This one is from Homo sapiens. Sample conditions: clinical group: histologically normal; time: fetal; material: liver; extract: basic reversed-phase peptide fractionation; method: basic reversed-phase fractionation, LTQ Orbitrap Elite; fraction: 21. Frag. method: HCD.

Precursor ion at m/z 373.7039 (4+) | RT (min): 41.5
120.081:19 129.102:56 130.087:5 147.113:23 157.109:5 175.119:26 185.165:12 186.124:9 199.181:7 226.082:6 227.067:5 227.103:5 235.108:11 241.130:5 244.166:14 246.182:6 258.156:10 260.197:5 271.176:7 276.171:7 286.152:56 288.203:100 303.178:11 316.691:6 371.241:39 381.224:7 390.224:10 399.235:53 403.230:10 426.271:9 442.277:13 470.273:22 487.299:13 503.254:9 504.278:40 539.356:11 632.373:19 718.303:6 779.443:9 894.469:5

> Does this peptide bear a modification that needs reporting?
No reportable modification.

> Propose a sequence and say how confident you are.
REIAQDFKTDLR
Estimated probability: 99%

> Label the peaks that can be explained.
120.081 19 F immonium
129.102 56 n/a
130.087 5 n/a
147.113 23 n/a
157.109 5 y1-H2O
175.119 26 y1
185.165 12 n/a
186.124 9 n/a
199.181 7 n/a
226.082 6 n/a
227.067 5 n/a
227.103 5 n/a
235.108 11 n/a
241.130 5 n/a
244.166 14 n/a
246.182 6 n/a
258.156 10 a2
260.197 5 n/a
271.176 7 y2-NH3
276.171 7 int. FK
286.152 56 b2
288.203 100 y2
303.178 11 n/a
316.691 6 y5^2+
371.241 39 a3
381.224 7 b3-H2O
390.224 10 y6^2+
399.235 53 b3
403.230 10 y3
426.271 9 n/a
442.277 13 a4
470.273 22 b4
487.299 13 n/a
503.254 9 y8-NH3^2+
504.278 40 y4
539.356 11 n/a
632.373 19 y5
718.303 6 n/a
779.443 9 y6
894.469 5 y7